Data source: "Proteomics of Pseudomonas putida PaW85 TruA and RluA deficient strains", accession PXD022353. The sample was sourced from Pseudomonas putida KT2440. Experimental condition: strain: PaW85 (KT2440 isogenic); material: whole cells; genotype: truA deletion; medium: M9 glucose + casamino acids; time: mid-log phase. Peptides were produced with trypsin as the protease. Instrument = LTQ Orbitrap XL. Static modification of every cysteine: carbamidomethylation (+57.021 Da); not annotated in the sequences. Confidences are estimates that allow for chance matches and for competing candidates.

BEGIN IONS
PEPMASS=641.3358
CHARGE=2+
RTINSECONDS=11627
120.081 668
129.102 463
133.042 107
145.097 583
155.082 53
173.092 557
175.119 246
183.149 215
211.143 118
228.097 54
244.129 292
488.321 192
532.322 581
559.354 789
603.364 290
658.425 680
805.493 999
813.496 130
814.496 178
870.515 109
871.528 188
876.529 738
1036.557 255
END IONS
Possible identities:
* GSTCAFVASLLR (99%)
Elemental formula: C55H92N16O17S; Monoisotopic mass: 1280.6547 Da; Precursor error: +1.8 ppm; Share of listed intensity explained: 56%; Protein match: Dihydrofolate synthase/folylpolyglutamate synthase (folC, Q88LD8); Residues the ladder does not order: G1-T3, S9-L11
What each peak is: 120.081 immonium F, 133.042 immonium C(cam), 175.119 y1, 228.097 b3-H2O, 488.321 y4, 559.354 y5, 658.425 y6, 805.493 y7, 876.529 y8, 1036.557 y9
Probable co-eluting peptide: TAAVAKEETFGPLAPLFR (3+, m/z 640.02): 173.092 b2, 244.129 b3, 532.322 y4, 603.364 y5, 813.496 y7, 870.515 y8